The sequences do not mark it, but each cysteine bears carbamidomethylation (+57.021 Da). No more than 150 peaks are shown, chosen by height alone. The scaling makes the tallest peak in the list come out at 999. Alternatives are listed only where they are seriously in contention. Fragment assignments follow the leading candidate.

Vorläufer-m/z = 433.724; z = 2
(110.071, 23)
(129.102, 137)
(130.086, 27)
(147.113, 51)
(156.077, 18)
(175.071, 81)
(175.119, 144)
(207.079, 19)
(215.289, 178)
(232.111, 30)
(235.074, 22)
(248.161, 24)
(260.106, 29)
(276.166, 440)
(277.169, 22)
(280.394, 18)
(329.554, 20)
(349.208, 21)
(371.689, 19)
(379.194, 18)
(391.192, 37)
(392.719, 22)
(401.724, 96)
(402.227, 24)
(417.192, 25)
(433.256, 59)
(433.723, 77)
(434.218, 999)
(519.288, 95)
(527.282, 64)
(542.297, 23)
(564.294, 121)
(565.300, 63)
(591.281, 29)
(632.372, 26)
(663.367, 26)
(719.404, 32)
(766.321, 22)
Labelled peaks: 175.119 -> y1 +R | 276.166 -> y2 +T | 391.192 -> y3 +D | 519.288 -> y4 +K | 632.372 -> y5 +I | 719.404 -> y6 +S | 235.074 -> b2 +M[+15.9949]S | 591.281 -> b5 +IKD | 527.282 -> b5-CH4SO | 207.079 -> a2 | 401.724 -> prec-CH4SO++ | 433.723 -> prec++ | 277.169 -> y2 isotope | 402.227 -> prec-CH4SO++ isotope
Candidate: M[+15.9949]SIKDTR - high, 99%
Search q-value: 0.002
Stretches of unproven order: none

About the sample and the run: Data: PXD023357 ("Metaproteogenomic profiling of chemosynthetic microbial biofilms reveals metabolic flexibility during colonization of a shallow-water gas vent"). Recorded for this sample: organism: microbial mat metagenome (Epsilon- and Gammaproteobacteria); material: filamentous microbial biofilm; setting: shallow-water marine gas vent, about 3 m depth; extract: total protein, Laemmli buffer and urea, in-gel trypsin digest; method: label-free nanoLC-MS/MS, C18, Q Exactive HF, data-dependent acquisition. Digestion was done with trypsin.